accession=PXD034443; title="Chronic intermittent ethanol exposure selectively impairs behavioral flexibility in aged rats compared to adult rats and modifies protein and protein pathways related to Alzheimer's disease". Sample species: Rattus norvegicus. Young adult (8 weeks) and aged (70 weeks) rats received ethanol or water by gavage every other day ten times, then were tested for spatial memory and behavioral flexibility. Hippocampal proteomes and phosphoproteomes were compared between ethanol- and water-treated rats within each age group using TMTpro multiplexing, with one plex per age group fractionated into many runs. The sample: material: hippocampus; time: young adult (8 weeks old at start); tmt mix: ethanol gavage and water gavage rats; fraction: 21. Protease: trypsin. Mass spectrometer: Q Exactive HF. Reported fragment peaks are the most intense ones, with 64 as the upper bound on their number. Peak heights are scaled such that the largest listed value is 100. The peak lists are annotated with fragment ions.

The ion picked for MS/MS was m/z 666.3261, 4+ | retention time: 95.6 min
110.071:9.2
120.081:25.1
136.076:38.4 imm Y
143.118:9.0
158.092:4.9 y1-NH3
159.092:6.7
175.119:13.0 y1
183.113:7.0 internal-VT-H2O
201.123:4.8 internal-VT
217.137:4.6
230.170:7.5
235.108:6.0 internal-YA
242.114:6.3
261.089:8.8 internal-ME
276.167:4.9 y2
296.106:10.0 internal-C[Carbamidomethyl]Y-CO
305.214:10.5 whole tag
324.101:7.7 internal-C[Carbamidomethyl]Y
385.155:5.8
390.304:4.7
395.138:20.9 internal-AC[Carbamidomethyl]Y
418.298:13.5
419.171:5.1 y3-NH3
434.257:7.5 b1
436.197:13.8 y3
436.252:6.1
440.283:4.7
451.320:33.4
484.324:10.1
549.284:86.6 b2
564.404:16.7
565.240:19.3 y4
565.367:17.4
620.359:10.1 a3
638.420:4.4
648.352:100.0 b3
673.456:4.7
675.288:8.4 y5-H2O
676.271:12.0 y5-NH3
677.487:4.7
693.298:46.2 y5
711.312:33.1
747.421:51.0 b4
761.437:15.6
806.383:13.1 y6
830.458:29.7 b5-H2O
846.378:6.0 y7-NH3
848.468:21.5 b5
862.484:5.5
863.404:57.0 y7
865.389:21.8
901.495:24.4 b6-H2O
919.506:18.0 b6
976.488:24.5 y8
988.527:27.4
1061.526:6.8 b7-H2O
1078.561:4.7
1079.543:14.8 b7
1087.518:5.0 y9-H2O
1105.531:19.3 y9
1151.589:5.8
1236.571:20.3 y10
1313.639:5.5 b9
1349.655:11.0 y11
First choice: [TMTpro]-EDVVTAC[Carbamidomethyl]YALMELGIQEC[Carbamidomethyl]TR
How sure: firm, 99%
Molecular formula: C106[13C]7H185N27[15N]2O38S3
Error: -0.8 ppm
Intensity explained: 71%
Source protein: Neurochondrin (Ncdn, O35095)
Taxon: Rattus norvegicus
Measured neutral mass: 2661.275 Da
Order not shown by the fragments: Y8-A9